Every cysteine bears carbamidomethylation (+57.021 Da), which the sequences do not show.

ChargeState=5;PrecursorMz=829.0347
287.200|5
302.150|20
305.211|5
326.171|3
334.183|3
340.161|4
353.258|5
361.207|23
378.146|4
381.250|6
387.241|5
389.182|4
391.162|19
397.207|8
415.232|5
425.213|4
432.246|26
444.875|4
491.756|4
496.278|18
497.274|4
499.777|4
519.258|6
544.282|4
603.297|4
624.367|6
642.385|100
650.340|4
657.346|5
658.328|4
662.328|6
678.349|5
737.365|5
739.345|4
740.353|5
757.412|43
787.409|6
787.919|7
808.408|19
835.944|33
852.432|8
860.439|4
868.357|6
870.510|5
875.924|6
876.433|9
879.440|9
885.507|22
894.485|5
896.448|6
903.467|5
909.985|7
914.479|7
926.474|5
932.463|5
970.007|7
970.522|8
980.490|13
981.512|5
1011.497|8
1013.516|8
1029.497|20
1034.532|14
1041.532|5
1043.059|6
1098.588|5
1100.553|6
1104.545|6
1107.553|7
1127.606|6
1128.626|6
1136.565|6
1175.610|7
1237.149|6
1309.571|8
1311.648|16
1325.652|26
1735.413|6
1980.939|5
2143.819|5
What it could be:
1) FAGDKGYLTKEDLRVLMEKEFPGFLENQKDPLAVDK - high
PTMs: none | Formula: C188H294N46O57S | Cleavages seen: 13 of 35 | Source protein: Protein S100-A10 (S100A10, P60903)
Peak labels:
int(FPG): 302.150
int(DPL): 326.171
y3: 361.207
int(PLAV): 381.250
b4: 391.162
int(DPLA): 397.207
int(PGFL): 415.232
y4: 432.246
int(PLAVD): 496.278
b5: 519.258
int(PGFLE): 544.282
y6-H2O: 624.367
y6: 642.385
b7: 739.345
y7: 757.412
y14 2+: 787.409
y15 2+: 835.944
b8: 852.432
y8: 885.507
y10: 1127.606
b12: 1325.652

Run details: Sampled organism(s): Homo sapiens. The peptides result from digestion with trypsin. Fragmentation | HCD.